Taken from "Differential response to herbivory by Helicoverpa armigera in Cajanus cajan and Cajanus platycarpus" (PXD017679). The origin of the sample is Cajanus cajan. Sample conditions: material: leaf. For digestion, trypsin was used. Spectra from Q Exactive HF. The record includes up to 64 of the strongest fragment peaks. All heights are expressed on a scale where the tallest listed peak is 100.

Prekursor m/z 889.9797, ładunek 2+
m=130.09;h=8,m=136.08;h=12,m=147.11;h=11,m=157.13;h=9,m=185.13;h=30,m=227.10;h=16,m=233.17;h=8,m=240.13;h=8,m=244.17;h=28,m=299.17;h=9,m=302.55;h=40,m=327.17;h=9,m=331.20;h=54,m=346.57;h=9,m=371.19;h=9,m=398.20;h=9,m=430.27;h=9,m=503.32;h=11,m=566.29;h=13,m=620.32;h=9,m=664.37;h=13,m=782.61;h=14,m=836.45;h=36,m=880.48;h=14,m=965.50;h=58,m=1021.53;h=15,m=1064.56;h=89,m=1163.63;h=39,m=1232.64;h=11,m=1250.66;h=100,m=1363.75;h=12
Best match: LASSGLSVVEATSFVSPK
Est. probability: 0.99
Runners-up: none found
Modified residues: none
Chemical formula: C79H131N19O27
Error: -0.7 ppm
Backbone bonds with an ion: 12 of 17
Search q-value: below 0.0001
Observed mass: 1777.945 Da
What each peak is: {"130.09": "y1-NH3", "147.11": "y1", "157.13": "a2", "185.13": "b2", "244.17": "y2", "331.20": "y3", "398.20": "b5-H2O", "430.27": "y4", "664.37": "y6", "836.45": "y8", "965.50": "y9", "1064.56": "y10", "1163.63": "y11", "1232.64": "y12-H2O", "1250.66": "y12", "1363.75": "y13"}